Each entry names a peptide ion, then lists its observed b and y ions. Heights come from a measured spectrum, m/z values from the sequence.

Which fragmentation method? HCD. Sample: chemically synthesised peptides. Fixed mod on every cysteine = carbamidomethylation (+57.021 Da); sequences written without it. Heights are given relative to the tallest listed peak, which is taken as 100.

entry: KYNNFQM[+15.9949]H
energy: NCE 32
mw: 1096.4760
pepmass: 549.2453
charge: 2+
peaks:
156.0768 100 = y(1)
292.1656 16 = b(2)
303.1122 18 = y(2)
406.2085 8 = b(3)
431.1707 9 = y(3)
578.2391 11 = y(4)
667.3198 11 = b(5)
692.2820 16 = y(5)
795.3784 13 = b(6)
806.3250 40 = y(6)
942.4138 14 = b(7)
969.3883 27 = y(7)
END

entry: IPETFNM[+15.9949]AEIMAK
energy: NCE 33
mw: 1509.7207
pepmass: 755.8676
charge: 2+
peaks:
147.1128 34 = y(1)
211.1441 24 = b(2)
218.1499 45 = y(2)
340.1867 18 = b(3)
349.1904 44 = y(3)
441.2344 7 = b(4)
462.2745 28 = y(4)
535.7541 2 = y(9)²⁺
586.2780 5 = y(10)²⁺
588.3028 3 = b(5)
591.3171 11 = y(5)
662.3542 23 = y(6)
699.3256 100 = y(12)²⁺
702.3457 5 = b(6)
809.3896 13 = y(7)
849.3811 6 = b(7)
920.4182 4 = b(8)
923.4325 30 = y(8)
1049.4608 31 = b(9)
1070.5009 25 = y(9)
1162.5449 8 = b(10)
1171.5486 38 = y(10)
1300.5912 22 = y(11)
1397.6439 7 = y(12)
END

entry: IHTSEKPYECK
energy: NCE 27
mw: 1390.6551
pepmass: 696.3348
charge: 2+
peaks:
147.1128 6 = y(1)
251.1503 89 = b(2)
307.1435 43 = y(2)
352.1979 23 = b(3)
436.1860 12 = y(3)
568.2725 11 = b(5)
571.2634 9 = y(9)²⁺
599.2494 5 = y(4)
623.2820 9 = b(10)²⁺
639.7928 62 = y(10)²⁺
824.3971 6 = y(6)
953.4397 9 = y(7)
1040.4717 24 = y(8)
1085.5262 12 = b(9)
1141.5194 100 = y(9)
END

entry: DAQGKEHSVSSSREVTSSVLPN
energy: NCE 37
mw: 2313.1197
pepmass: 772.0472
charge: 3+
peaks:
133.0608 8 = y(1)
187.0713 4 = b(2)
230.1135 100 = y(2)
315.1299 3 = b(3)
343.1976 5 = y(3)
372.1514 3 = b(4)
629.2889 5 = b(6)
749.8477 2 = b(14)²⁺
766.3478 3 = b(7)
799.3819 4 = b(15)²⁺
849.9057 3 = b(16)²⁺
853.3799 2 = b(8)
893.4218 3 = b(17)²⁺
936.9377 13 = b(18)²⁺
952.4483 2 = b(9)
986.4720 9 = b(19)²⁺
1043.0140 3 = b(20)²⁺
END

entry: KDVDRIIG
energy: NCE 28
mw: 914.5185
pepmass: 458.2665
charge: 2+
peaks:
189.1234 4 = y(2)
244.1292 5 = b(2)
307.6665 3 = b(5)²⁺
343.1976 2 = b(3)
364.2085 8 = b(6)²⁺
420.7505 17 = b(7)²⁺
573.3355 14 = y(5)
614.3256 2 = b(5)
672.4039 40 = y(6)
727.4097 5 = b(6)
787.4308 100 = y(7)
END

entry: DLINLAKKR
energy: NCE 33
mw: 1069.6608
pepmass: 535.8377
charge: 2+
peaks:
175.1190 49 = y(1)
229.1183 46 = b(2)
303.2139 10 = y(2)
342.2024 13 = b(3)
365.2401 23 = y(6)²⁺
421.7822 39 = y(7)²⁺
431.3089 10 = y(3)
456.2453 8 = b(4)
478.3242 16 = y(8)²⁺
502.3460 43 = y(4)
569.3293 5 = b(5)
615.4301 28 = y(5)
729.4730 100 = y(6)
842.5571 37 = y(7)
END

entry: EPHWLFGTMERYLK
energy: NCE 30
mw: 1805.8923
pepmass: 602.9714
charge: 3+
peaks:
147.1128 71 = y(1)
227.1026 5 = b(2)
260.1969 11 = y(2)
290.1843 11 = y(4)²⁺
354.7056 3 = y(5)²⁺
364.1616 16 = b(3)
420.2258 18 = y(6)²⁺
423.2602 5 = y(3)
470.7497 18 = y(7)²⁺
499.2604 32 = y(8)²⁺
550.2408 5 = b(4)
572.7946 58 = y(9)²⁺
579.3613 13 = y(4)
629.3367 76 = y(10)²⁺
663.3250 8 = b(5)
708.4039 39 = y(5)
722.3763 100 = y(11)²⁺
790.9058 53 = y(12)²⁺
830.9007 13 = b(13)²⁺
839.4444 45 = y(6)
940.4921 18 = y(7)
997.5135 45 = y(8)
1144.5819 24 = y(9)
1257.6660 11 = y(10)
END

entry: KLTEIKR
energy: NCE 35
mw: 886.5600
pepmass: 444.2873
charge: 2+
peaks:
175.1190 48 = y(1)
242.1863 14 = b(2)
303.2139 5 = y(2)
323.6978 4 = y(5)²⁺
343.2340 2 = b(3)
380.2398 2 = y(6)²⁺
416.2980 13 = y(3)
472.2766 1 = b(4)
545.3406 13 = y(4)
585.3607 2 = b(5)
646.3882 100 = y(5)
759.4723 65 = y(6)
END